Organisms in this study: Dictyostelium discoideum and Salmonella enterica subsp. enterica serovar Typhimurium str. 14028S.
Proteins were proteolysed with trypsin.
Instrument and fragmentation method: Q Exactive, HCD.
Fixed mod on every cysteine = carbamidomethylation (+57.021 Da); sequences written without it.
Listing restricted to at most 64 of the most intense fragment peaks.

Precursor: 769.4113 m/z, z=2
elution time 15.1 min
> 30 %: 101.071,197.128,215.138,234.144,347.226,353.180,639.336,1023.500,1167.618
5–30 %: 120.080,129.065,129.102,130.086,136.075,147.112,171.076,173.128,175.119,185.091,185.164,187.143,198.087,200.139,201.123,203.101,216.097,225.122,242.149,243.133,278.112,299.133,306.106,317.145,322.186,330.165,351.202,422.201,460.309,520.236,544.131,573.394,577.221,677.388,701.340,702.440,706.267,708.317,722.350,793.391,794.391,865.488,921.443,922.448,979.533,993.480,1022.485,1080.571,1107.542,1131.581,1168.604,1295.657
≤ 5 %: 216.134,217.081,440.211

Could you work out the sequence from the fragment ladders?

The precursor appears at m/z 769.4113 with charge 2+; its neutral mass is 1536.808 Da.

y series, reading in from the C-terminus, initial value water plus a proton (19.018):
y1 147.112: +128.094 = K
y2 234.144: +87.032 = S
y3 347.226: +113.082 = L/I
y4 460.309: +113.083 = L/I
y5 573.394: +113.085 = L/I
y6 702.440: +129.046 = E
y7 865.488: +163.048 = Y
y8 979.533: +114.045 = N
y10 1167.618: +188.085 = perhaps S + T (order unknown)
Difference between MH+ and the last y ion: 370.20 = a gap, not read here

What the steps support is <370.20><188.085>NYELLLSK; they leave the rest open. L = Leu or Ile.

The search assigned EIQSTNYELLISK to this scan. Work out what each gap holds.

EIQ accounts for the 370.20 gap (calc. 370.185).
ST accounts for the 188.085 gap (calc. 188.080).
The peptide's calculated mass is 1536.804 Da.

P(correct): 0.99
Identified fragments:
| m/z | ion |
|---|---|
| 101.071 | Imm-Q |
| 129.102 | y1-H2O |
| 130.086 | y1-NH3 |
| 136.075 | Imm-Y |
| 147.112 | y1 |
| 173.128 | internal-IS-CO |
| 198.087 | internal-QS-H2O |
| 201.123 | internal-IS |
| 215.138 | a2 |
| 216.097 | internal-QS |
| 216.134 | y2-H2O |
| 225.122 | b2-H2O |
| 234.144 | y2 |
| 242.149 | internal-IQ |
| 243.133 | b2 |
| 278.112 | internal-NY |
| 299.133 | internal-QST-H2O |
| 317.145 | internal-QST |
| 347.226 | y3 |
| 353.180 | b3-H2O |
| 440.211 | b4-H2O |
| 460.309 | y4 |
| 520.236 | internal-NYEL |
| 573.394 | y5 |
| 639.336 | y11-H2O^2 |
| 702.440 | y6 |
| 865.488 | y7 |
| 979.533 | y8 |
| 1167.618 | y10 |